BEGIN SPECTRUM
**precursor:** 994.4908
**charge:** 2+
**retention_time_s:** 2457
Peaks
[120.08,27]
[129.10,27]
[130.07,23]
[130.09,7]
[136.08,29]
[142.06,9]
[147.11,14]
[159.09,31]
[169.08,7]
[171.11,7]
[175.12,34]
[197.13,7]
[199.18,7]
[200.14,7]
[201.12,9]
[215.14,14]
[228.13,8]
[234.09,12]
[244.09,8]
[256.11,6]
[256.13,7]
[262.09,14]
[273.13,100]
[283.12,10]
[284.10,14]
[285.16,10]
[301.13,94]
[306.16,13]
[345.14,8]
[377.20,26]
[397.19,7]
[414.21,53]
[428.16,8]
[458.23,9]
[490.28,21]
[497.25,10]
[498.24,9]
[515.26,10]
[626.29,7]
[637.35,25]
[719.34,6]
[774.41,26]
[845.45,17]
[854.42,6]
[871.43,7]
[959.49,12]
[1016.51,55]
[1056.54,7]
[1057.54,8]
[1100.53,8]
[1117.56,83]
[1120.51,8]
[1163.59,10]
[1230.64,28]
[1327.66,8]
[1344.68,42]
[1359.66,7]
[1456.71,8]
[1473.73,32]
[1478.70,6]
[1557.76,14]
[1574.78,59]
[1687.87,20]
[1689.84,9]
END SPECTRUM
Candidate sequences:
* NWLTENLTGNAHFLAMR - 99%
Modifications: none; Theoretical neutral mass: 1986.9734 Da; Precursor error: -3.2 ppm; Bond coverage: 15 of 16; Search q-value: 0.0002; Stretches of unproven order: N1-W2
What each peak is: immonium F = 120.08, immonium W = 159.09, y1 = 175.12, internal-LT-H2O = 197.13, internal-NL-CO = 200.14, internal-LT = 215.14, internal-NL = 228.13, internal-EN = 244.09, a2 = 273.13, b2-H2O = 283.12, b2-NH3 = 284.10, b2 = 301.13, y2 = 306.16, internal-TEN = 345.14, y3 = 377.20, b3-NH3 = 397.19, b3 = 414.21, internal-LTEN = 458.23, y4 = 490.28, b4-H2O = 497.25, b4-NH3 = 498.24, b4 = 515.26, b5-H2O = 626.29, y5 = 637.35, y6 = 774.41, y7 = 845.45, b7 = 871.43, y8 = 959.49, y9 = 1016.51, y10-NH3 = 1100.53, y10 = 1117.56, y11 = 1230.64, y12-NH3 = 1327.66, y12 = 1344.68, y13-NH3 = 1456.71, y13 = 1473.73, y14-NH3 = 1557.76, y14 = 1574.78, y15 = 1687.87

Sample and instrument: The peptides come from proteins digested with trypsin. Spectra were recorded on Q Exactive HF using HCD fragmentation.